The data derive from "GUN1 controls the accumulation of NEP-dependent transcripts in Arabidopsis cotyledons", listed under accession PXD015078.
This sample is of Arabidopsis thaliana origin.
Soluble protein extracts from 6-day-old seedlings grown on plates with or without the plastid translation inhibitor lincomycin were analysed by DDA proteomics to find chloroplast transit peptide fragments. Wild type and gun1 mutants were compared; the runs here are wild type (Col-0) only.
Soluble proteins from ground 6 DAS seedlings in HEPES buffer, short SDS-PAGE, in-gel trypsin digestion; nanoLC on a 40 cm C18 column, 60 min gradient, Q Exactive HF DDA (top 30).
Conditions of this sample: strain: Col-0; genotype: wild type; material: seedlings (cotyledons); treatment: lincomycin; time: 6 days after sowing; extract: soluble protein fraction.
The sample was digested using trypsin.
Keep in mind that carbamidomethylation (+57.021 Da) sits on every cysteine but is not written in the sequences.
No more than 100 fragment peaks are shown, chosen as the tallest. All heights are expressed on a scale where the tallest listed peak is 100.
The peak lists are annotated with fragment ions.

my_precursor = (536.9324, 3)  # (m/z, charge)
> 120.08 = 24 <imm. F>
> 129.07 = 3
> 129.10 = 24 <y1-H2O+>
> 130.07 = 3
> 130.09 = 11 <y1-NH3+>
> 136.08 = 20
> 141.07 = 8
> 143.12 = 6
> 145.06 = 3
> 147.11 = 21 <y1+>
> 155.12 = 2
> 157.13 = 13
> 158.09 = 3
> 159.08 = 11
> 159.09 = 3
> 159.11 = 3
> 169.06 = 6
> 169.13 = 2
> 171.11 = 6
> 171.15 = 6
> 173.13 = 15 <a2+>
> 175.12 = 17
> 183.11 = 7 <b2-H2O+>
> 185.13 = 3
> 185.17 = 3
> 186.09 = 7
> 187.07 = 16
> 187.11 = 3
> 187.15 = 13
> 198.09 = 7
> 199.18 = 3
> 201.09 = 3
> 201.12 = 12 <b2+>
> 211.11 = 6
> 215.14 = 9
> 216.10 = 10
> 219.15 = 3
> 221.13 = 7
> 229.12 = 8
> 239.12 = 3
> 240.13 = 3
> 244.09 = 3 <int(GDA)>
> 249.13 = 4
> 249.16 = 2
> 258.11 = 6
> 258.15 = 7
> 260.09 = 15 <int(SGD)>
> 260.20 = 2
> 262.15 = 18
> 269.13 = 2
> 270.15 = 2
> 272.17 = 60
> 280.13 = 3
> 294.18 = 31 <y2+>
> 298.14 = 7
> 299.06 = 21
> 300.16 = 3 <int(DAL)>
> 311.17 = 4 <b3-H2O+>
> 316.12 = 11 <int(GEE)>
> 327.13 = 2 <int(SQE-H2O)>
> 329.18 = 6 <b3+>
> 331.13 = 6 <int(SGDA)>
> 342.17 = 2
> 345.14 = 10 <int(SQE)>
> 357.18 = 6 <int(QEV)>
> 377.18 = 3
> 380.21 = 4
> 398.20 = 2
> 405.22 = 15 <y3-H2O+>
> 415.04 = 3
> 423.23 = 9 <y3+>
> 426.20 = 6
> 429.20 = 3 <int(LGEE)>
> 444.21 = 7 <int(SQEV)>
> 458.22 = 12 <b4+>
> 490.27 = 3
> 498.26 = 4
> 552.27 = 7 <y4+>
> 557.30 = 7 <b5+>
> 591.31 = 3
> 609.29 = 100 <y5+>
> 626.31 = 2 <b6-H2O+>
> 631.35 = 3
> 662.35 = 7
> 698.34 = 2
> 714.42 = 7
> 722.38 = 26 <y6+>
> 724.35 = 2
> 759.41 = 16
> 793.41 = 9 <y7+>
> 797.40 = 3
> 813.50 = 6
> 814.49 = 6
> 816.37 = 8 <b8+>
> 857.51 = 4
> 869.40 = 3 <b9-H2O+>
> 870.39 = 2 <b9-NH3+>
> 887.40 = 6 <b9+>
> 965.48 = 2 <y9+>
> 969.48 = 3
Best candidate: ISQEVSGDALGEEFK
Certainty: uncertain, 50%
Also possible: LSQEVSGDALGEEFK, uncertain, 50%
Measured neutral mass: 1607.775 Da